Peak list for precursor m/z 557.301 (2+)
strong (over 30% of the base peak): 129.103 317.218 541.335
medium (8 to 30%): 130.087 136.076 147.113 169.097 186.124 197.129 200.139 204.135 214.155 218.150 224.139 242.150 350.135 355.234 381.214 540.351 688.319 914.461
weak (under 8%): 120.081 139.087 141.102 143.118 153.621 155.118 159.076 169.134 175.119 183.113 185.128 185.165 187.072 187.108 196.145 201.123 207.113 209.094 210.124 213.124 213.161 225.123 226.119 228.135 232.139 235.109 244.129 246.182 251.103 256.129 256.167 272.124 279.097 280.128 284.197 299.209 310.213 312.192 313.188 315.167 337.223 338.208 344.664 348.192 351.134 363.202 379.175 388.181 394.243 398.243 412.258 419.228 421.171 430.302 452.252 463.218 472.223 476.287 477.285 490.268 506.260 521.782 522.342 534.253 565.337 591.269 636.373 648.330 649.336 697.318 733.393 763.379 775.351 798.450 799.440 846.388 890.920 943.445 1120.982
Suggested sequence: AKDYALAYAK
Match confidence: 99%
Formula: C52H80N12O15 | Calculated monoisotopic mass: 1112.5866 Da | Intensity explained: 34% | Backbone bonds with an ion: 9 of 9 | Residues whose order the peaks leave open: none
Peak labels:
129.103	y1-H2O
130.087	y1-NH3
136.076	immonium Y
147.113	y1
183.113	b2-NH3
200.139	b2
201.123	y2-NH3
218.150	y2
315.167	b3
363.202	y3-H2O
381.214	y3
452.252	y4
521.782	y9²⁺
565.337	y5
636.373	y6
733.393	b7
799.440	y7
914.461	y8

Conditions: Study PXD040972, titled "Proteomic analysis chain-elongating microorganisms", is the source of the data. Protein cleavage by trypsin. The measurements used Q Exactive as the mass spectrometer and HCD for fragmentation.